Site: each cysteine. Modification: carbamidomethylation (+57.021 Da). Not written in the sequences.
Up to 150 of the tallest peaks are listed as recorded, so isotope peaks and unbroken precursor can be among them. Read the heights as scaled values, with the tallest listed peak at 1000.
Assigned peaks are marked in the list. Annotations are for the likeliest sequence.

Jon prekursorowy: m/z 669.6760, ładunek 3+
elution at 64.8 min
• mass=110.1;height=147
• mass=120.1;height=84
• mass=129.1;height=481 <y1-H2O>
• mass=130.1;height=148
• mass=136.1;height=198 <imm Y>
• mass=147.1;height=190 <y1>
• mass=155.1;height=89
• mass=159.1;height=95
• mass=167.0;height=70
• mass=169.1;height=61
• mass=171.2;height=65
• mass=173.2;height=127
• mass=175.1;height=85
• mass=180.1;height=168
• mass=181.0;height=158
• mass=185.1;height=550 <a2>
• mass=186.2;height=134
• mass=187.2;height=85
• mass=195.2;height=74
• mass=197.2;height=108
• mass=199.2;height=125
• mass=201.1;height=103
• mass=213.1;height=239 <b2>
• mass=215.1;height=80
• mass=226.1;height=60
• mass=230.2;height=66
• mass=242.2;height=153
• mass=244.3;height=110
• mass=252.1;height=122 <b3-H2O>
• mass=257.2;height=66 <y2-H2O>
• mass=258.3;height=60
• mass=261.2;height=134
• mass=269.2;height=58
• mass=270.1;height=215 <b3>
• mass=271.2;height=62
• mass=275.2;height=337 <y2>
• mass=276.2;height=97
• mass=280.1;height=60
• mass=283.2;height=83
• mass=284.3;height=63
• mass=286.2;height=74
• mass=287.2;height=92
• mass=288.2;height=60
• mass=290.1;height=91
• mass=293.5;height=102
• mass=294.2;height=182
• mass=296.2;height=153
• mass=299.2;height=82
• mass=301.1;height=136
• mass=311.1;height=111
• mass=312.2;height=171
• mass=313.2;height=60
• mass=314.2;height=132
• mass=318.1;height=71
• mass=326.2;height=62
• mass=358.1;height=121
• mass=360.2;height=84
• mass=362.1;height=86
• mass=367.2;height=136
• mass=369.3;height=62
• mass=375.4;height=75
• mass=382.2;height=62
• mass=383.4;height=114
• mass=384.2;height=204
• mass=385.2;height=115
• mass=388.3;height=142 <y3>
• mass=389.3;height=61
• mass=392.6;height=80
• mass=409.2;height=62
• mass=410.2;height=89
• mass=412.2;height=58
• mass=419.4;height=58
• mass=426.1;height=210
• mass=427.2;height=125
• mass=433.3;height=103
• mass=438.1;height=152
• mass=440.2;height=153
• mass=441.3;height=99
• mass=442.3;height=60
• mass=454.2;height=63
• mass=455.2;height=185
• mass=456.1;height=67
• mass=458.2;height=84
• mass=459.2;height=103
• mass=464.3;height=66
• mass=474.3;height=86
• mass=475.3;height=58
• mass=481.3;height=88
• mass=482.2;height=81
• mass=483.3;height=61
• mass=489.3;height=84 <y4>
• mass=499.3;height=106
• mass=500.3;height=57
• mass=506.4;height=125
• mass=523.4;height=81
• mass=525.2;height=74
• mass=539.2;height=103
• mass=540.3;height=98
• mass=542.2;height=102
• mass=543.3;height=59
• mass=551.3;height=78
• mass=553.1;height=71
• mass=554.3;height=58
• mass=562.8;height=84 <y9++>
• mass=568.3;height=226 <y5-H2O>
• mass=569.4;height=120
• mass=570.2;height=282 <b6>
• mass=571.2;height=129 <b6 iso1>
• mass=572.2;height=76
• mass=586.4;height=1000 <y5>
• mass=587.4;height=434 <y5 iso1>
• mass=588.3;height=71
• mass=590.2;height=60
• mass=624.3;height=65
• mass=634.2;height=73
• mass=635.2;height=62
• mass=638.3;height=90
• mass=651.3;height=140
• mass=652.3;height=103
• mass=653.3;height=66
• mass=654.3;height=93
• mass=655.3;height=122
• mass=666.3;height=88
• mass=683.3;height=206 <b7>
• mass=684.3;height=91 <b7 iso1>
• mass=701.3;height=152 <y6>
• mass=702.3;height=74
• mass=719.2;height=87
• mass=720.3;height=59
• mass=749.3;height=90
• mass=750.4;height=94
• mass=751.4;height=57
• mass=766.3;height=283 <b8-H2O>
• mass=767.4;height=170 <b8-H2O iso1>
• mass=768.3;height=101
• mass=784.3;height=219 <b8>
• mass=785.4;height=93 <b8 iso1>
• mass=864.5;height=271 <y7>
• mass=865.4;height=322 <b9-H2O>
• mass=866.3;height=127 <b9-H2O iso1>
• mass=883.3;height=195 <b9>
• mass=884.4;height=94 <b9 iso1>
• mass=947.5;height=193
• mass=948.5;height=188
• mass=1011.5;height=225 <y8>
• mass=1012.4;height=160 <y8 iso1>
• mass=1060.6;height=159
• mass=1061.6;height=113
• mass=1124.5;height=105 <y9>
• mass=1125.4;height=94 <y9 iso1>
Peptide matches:
- DPGDNALTVIM[Oxidation]YDPTIKK (99%)
PTMs: oxidation on M11
Chemical formula: C88H143N21O30S
Calculated mass: 2006.0030 Da
Share of listed intensity explained: 40%
Bonds covered: 14 of 17
From protein: Uncharacterized protein (SPN3US_0182, G5DES5)
Neutral mass: 2006.006 Da
Order taken from the database: D1-P2, D4-A6

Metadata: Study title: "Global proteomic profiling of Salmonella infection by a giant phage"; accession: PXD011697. The specimen is from Salmonella phage SPN3US. Sample details: material: cells; medium: M9CA medium with glucose. Protein cleavage by trypsin. These spectra were measured on Orbitrap Fusion Lumos. The fragment scans are low resolution (about ±0.5 m/z).